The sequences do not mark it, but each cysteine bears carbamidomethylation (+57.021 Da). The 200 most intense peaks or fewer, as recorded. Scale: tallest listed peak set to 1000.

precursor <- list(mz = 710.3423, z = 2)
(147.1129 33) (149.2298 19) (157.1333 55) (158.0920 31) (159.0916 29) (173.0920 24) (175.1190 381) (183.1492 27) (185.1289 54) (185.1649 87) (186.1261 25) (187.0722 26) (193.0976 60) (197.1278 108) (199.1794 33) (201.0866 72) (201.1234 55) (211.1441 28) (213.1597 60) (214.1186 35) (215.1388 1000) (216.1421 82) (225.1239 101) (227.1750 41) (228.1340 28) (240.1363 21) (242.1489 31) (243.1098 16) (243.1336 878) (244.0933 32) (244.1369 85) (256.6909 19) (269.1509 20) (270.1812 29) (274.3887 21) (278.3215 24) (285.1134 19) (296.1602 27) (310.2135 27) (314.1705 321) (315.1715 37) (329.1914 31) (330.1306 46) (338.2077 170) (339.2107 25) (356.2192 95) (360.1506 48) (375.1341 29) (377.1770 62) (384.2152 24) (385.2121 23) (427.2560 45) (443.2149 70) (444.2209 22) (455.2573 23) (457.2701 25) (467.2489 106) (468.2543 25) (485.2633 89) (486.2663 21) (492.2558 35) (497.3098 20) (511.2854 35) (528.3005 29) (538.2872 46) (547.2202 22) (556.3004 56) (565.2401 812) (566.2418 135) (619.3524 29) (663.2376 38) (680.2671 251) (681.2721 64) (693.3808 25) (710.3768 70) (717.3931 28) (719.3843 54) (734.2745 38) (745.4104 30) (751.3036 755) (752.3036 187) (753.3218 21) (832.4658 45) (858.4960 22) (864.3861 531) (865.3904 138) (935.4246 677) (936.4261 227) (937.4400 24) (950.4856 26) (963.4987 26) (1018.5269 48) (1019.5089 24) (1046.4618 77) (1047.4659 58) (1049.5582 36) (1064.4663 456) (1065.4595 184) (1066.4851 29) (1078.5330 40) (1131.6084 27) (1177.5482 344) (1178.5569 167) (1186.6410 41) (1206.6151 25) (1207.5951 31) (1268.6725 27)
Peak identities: [(175.12, "y1"), (377.18, "y3"), (565.24, "y5"), (680.27, "y6"), (751.30, "y7"), (864.39, "y8"), (935.42, "y9"), (1064.47, "y10"), (1177.55, "y11"), (243.13, "b2"), (356.22, "b3"), (485.26, "b4"), (556.30, "b5"), (158.09, "y1-NH3"), (360.15, "y3-NH3"), (663.24, "y6-NH3"), (734.27, "y7-NH3"), (1046.46, "y10-H2O"), (225.12, "b2-H2O"), (338.21, "b3-H2O"), (467.25, "b4-H2O"), (538.29, "b5-H2O"), (215.14, "a2"), (528.30, "a5"), (157.13, "internal-AI-CO"), (173.09, "internal-EA-CO"), (185.13, "internal-AI"), (187.07, "internal-AD"), (199.18, "internal-IL-CO"), (201.09, "internal-EA"), (227.18, "internal-IL"), (244.09, "internal-ADG"), (296.16, "internal-LEA-H2O"), (314.17, "internal-LEA"), (375.13, "internal-ADGM"), (427.26, "internal-ILEA"), (216.14, "a2 M+1"), (244.14, "b2 M+1"), (315.17, "internal-LEA M+1"), (339.21, "b3-H2O M+1"), (468.25, "b4-H2O M+1"), (486.27, "b4 M+1"), (566.24, "y5 M+1"), (681.27, "y6 M+1"), (752.30, "y7 M+1"), (865.39, "y8 M+1"), (936.43, "y9 M+1"), (1047.47, "y10-H2O M+1"), (1178.56, "y11 M+1")]
Candidates, best first:
1. EILEAIADGMSDR, probability 99%
Formula: C58H98N16O23S; Theoretical neutral mass: 1418.6711 Da; Precursor error: -0.8 ppm; Matched intensity: 81%; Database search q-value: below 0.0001; Protein match: UDP-N-acetylmuramoyl-L-alanyl-D-glutamate--2,6-diaminopimelate ligase (murE, Q1LIM1); Residues: 440-452; Protein's organism: Cupriavidus metallidurans; Order not fixed by the main ion series: E1-I2, G9-M10, S11-D12

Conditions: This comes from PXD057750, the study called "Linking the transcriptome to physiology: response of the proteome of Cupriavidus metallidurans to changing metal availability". Sample species: Cupriavidus metallidurans CH34. Sample details: medium: Tris-buffered mineral salt medium with sodium gluconate. The sample was digested using trypsin. Note that the data were acquired on Orbitrap Exploris 480 with HCD fragmentation.